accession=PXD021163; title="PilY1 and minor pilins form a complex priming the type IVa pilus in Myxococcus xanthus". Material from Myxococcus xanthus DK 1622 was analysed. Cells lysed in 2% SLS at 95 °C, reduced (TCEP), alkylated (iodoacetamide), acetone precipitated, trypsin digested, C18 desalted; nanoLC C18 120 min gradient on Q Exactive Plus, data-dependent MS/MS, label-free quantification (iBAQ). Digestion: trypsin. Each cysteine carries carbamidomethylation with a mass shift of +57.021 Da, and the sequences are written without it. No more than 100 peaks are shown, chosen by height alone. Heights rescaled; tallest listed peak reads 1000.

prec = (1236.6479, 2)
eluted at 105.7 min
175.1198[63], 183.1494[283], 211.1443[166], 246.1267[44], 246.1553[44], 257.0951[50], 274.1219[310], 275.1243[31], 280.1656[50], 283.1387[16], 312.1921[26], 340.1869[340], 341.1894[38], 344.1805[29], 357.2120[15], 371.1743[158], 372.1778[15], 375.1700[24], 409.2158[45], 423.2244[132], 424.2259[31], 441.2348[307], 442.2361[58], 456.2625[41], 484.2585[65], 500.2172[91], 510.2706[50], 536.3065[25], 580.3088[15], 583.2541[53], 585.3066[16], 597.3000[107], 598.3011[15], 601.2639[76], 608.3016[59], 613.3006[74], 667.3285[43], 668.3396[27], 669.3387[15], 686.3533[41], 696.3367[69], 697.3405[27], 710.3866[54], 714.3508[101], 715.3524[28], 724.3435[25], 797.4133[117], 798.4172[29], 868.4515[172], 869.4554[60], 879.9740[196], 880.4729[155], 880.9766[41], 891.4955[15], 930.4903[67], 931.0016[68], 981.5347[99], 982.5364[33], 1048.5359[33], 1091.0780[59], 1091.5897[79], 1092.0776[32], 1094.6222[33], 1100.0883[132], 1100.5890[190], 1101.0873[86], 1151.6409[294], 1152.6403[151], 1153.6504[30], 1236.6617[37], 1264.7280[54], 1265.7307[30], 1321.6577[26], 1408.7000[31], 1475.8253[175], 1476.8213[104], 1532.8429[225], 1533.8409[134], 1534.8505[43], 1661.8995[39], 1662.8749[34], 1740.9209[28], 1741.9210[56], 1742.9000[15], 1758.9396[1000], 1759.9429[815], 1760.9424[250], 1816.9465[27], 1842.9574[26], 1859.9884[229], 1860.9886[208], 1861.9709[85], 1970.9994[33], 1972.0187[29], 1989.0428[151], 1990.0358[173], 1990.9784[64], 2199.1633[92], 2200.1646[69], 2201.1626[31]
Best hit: ICPIETPEGPNIGLIASLSTYAR
Estimated confidence: secure, 99%
Elemental formula: C109H178N28O35S; Calculated mass: 2471.2730 Da; Bonds covered: 20 of 22; Source protein: DNA-directed RNA polymerase subunit beta (rpoB, Q1D7U3); Organism: Myxococcus xanthus; Order not shown by the fragments: I1-C2, P10-N11
Fragment annotation: 175.1198 [y1] | 183.1494 [internal PI-CO] | 211.1443 [internal PI] | 246.1267 [a2] | 246.1553 [y2] | 274.1219 [b2] | 275.1243 [b2 isotope] | 340.1869 [internal PIE] | 341.1894 [internal PIE isotope] | 344.1805 [internal IET] | 371.1743 [b3] | 372.1778 [b3 isotope] | 409.2158 [y3] | 441.2348 [internal PIET] | 442.2361 [internal PIET isotope] | 456.2625 [a4] | 484.2585 [b4] | 500.2172 [internal CPIE] | 510.2706 [y4] | 585.3066 [a5] | 597.3000 [y5] | 598.3011 [y5 isotope] | 608.3016 [internal PEGPNI] | 613.3006 [b5] | 667.3285 [internal PIETPE] | 686.3533 [a6] | 696.3367 [b6-H2O] | 697.3405 [b6-H2O isotope] | 710.3866 [y6] | 714.3508 [b6] | 715.3524 [b6 isotope] | 797.4133 [y7] | 798.4172 [y7 isotope] | 868.4515 [y8] | 869.4554 [y8 isotope] | 879.9740 [y17 2+] | 880.4729 [y17 2+ isotope] | 880.9766 [y17 2+ 2nd isotope] | 930.4903 [y18 2+] | 981.5347 [y9] | 982.5364 [y9 isotope] | 1091.0780 [y21-H2O 2+] | 1094.6222 [y10] | 1100.0883 [y21 2+] | 1100.5890 [y21 2+ isotope] | 1101.0873 [y21 2+ 2nd isotope] | 1151.6409 [y11] | 1152.6403 [y11 isotope] | 1153.6504 [y11 2nd isotope] | 1264.7280 [y12] | 1265.7307 [y12 isotope] | 1321.6577 [b12] | 1475.8253 [y14] | 1476.8213 [y14 isotope] | 1532.8429 [y15] | 1533.8409 [y15 isotope] | 1534.8505 [y15 2nd isotope] | 1661.8995 [y16] | 1740.9209 [y17-H2O] | 1741.9210 [y17-NH3] | 1758.9396 [y17] | 1759.9429 [y17 isotope] | 1760.9424 [y17 2nd isotope] | 1842.9574 [y18-NH3] | 1859.9884 [y18] | 1860.9886 [y18 isotope] | 1970.9994 [y19-H2O] | 1972.0187 [y19-H2O isotope] | 1989.0428 [y19] | 1990.0358 [y19 isotope] | 2199.1633 [y21] | 2200.1646 [y21 isotope] | 2201.1626 [y21 2nd isotope]